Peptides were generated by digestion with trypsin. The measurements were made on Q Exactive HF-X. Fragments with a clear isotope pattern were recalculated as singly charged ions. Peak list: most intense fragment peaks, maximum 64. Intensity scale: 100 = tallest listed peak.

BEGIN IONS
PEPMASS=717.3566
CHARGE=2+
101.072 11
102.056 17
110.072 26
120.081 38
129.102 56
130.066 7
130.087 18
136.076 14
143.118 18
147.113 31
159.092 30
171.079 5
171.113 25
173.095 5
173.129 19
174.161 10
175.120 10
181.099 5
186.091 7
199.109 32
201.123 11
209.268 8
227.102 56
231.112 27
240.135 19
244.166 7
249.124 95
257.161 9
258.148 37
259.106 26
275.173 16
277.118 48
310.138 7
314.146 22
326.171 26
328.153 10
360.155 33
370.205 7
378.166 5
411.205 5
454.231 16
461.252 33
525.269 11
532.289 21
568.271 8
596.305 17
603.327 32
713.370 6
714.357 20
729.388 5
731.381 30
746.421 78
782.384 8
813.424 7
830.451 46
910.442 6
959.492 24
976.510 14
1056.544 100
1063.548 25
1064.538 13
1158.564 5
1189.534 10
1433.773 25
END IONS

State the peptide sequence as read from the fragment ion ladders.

At charge 2+, a precursor m/z of 717.3566 gives a neutral mass of 1432.699 Da.

y-ion series, C-terminus onward, starting at 19.018 (water plus a proton):
y1 147.113: +128.095 = K
y2 275.173: +128.060 = Q
y3 461.252: +186.079 = W
y4 532.289: +71.037 = A
y5 603.327: +71.038 = A
y6 731.381: +128.054 = Q
y7 830.451: +99.070 = V
y8 959.492: +129.041 = E
y9 1056.544: +97.052 = P
Gap from the last y ion to MH+: 377.16 = an unresolved gap

b-ion ladder, read starting at the N-terminus, from a single proton (1.007):
b2 277.118: +276.111 = possibly E + F
b3 378.166: +101.048 = T

What the steps support is [276.111 Da]TPEVQAAWQK; they leave the rest open.

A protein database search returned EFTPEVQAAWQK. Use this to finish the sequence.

276.111 = EF (calculated 276.111)
Its calculated mass is 1432.699 Da, and the precursor gives 1432.699.

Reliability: almost certain
Peak labels: Imm-Q 101.072, a1+ 102.056, Imm-F 120.081, y1-H2O+ 129.102, y1-NH3+ 130.087, y1+ 147.113, Imm-W 159.092, int(TP-CO) 171.113, int(TP-H2O) 181.099, int(TP) 199.109, int(PE) 227.102, a2+ 249.124, y2-H2O+ 257.161, y2-NH3+ 258.148, b2-H2O+ 259.106, y2+ 275.173, b2+ 277.118, int(TPE-H2O) 310.138, int(PEV) 326.171, int(TPE) 328.153, b3-H2O+ 360.155, b3+ 378.166, int(PEVQ) 454.231, y3+ 461.252, int(PEVQA) 525.269, y4+ 532.289, int(PEVQAA) 596.305, y5+ 603.327, y6-NH3+ 714.357, y6+ 731.381, y7-NH3+ 813.424, y7+ 830.451, y8+ 959.492, y9+ 1056.544